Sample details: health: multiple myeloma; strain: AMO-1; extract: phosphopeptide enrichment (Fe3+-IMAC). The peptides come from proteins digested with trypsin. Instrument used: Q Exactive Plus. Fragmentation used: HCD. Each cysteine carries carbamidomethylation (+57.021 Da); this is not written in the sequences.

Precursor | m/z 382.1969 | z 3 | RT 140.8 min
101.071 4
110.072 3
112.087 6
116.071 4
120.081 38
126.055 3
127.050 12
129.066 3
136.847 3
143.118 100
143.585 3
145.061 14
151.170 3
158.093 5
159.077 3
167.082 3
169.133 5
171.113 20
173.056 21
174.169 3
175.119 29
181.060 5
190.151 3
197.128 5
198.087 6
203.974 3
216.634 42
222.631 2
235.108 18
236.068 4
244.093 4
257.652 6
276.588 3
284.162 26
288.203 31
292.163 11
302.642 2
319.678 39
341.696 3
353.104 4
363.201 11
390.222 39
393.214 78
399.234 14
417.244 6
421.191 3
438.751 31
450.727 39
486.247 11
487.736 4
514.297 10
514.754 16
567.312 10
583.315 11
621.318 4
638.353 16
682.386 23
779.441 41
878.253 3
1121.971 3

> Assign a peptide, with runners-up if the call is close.
AVPPVS(ph)PELR (prob. 0.99)

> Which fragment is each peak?
| m/z | ion |
|---|---|
| 175.119 | y1 |
| 288.203 | y2 |
| 417.244 | y3 |
| 514.297 | y4 |
| 257.652 | y4++ |
| 487.736 | y8++ |
| 171.113 | b2 |
| 158.093 | y1-NH3 |
| 399.234 | y3-H2O |
| 583.315 | y5-H3PO4 |
| 292.163 | y5-H3PO4++ |
| 682.386 | y6-H3PO4 |
| 341.696 | y6-H3PO4++ |
| 779.441 | y7-H3PO4 |
| 390.222 | y7-H3PO4++ |
| 438.751 | y8-H3PO4++ |
| 143.118 | a2 |
| 169.133 | int. VP-CO |
| 197.128 | int. VP |
| 112.087 | R-NH3 immonium |

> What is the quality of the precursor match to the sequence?
The calculated m/z comes out at 382.1969, for an error of 0.0 ppm.

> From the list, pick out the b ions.
b2.

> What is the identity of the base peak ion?
m/z 143.118, ion a2, the first 2 residues (AV), charge 1+, minus CO.